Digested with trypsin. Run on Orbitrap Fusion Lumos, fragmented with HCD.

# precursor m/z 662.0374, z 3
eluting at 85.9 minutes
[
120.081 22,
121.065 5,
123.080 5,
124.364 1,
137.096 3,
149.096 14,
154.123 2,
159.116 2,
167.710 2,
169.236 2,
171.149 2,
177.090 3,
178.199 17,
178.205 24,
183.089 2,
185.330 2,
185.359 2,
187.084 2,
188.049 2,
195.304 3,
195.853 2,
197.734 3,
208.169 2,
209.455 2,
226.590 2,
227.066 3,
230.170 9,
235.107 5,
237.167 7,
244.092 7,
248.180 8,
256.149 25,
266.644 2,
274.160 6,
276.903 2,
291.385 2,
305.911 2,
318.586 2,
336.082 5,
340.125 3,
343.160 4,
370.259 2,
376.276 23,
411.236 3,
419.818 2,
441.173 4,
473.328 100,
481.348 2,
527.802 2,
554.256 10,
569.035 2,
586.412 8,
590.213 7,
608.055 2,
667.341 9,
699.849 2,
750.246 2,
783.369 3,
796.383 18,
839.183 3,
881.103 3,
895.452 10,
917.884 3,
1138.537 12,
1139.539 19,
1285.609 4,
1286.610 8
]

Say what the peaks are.
120.081: immonium F; 230.170: whole tag; 237.167: y2++; 244.092: int. QD; 340.125: int. SHD; 343.160: int. VQD; 376.276: y1+; 441.173: int. TSHD; 473.328: y2+; 554.256: b5+; 586.412: y3+; 667.341: b6+; 699.849: b12++; 796.383: b7+; 895.452: b8+; 1138.537: b10+; 1285.609: b11+

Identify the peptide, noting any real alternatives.
ITSHDIEVQDFLIPK(tmt)
ID confidence: 0.99
Competing matches: nothing close

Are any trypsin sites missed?
Count: 0.